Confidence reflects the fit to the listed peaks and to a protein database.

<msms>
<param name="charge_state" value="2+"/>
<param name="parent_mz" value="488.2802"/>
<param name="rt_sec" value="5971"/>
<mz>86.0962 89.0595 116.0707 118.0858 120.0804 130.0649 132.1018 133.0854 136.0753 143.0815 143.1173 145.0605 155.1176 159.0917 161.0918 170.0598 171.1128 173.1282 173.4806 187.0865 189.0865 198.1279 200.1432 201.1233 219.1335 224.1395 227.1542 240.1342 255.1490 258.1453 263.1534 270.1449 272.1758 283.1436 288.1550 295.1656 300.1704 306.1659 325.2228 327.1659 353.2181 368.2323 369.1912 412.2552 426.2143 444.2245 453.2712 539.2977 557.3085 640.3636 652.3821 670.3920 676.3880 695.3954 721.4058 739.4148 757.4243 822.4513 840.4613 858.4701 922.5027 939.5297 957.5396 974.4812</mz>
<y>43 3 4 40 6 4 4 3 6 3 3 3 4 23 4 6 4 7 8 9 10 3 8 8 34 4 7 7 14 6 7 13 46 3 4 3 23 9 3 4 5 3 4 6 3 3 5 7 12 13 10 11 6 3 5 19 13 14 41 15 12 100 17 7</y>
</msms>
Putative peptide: WILGSISTV
Confidence: 0.99
Modifications: none
Formula: C46H74N10O13
Precursor mass error: +2.2 ppm
Intensity explained: 54%
Backbone bonds with an ion: 5 of 8
Organism: Homo sapiens
Measured neutral mass: 974.546 Da
Order taken from the database: W1-I2, L3-S5
Peak annotations:
272.1758	a2
86.0962	immonium L/I
840.4613	b8-H2O
118.0858	y1
219.1335	y2
159.0917	immonium W
300.1704	b2
739.4148	b7-H2O
858.4701	b8
757.4243	b7
557.3085	b5
670.3920	b6
652.3821	b6-H2O
189.0865	int ST
306.1659	y3
201.1233	y2-H2O
539.2977	b5-H2O
240.1342	int LGS-H2O
676.3880	y7
258.1453	int LGS
288.1550	y3-H2O
161.0918	int ST-CO
171.1128	int LG
143.1173	int LG-CO
145.0605	int GS

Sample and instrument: Sampled organism(s): Homo sapiens. Experimental condition: run type: fraction series; strain: SK-N-MC expressing HLA-A*02:01; material: cells; health: Ewing sarcoma; treatment: untreated; extract: HLA class I peptides (bb7.2 immunoprecipitation); fraction: 4. These are peptides measured without any protease digest. The peptides were measured on Orbitrap Fusion.